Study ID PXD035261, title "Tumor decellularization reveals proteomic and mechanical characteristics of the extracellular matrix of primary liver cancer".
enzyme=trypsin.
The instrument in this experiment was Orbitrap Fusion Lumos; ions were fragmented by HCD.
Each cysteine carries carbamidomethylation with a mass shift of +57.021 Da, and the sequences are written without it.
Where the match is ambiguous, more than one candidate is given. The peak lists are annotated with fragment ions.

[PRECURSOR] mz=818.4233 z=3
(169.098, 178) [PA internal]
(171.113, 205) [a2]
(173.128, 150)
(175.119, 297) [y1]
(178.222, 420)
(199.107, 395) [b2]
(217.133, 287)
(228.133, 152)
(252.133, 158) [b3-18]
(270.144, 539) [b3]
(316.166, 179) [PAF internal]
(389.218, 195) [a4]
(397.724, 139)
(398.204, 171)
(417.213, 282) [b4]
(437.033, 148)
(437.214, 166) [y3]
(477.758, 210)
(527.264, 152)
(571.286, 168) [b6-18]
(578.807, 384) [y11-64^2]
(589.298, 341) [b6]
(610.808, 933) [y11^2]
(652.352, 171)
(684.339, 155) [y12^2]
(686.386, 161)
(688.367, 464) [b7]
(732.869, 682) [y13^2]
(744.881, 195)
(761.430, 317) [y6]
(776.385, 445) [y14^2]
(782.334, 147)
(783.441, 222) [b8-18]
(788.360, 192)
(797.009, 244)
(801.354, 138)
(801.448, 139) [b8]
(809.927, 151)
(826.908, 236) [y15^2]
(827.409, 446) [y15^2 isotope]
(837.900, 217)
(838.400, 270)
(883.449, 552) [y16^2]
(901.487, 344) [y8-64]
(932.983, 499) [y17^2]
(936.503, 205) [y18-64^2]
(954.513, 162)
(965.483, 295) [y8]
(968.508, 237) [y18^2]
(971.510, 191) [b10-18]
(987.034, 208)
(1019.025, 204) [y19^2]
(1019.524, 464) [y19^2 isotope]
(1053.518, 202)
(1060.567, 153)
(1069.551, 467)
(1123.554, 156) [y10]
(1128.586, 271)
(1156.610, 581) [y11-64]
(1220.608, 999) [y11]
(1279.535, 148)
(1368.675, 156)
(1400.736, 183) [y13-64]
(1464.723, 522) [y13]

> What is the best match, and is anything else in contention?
{"TPAFTAVLTSPFPASGM[Oxidation]PVKFDR": "probable, 95%"}

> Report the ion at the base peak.
Assignment for m/z 1220.608: y11, i.e. the last 11 residues (PASGMPVKFDR), charge 1+.

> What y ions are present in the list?
y1, y3, y6, y8, y10, y11, y12, y13, y14, y15, y16, y17, y18 and y19.

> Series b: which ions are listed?
b2, b3, b4, b6, b7 and b8.

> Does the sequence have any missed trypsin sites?
The peptide has 1, after K20.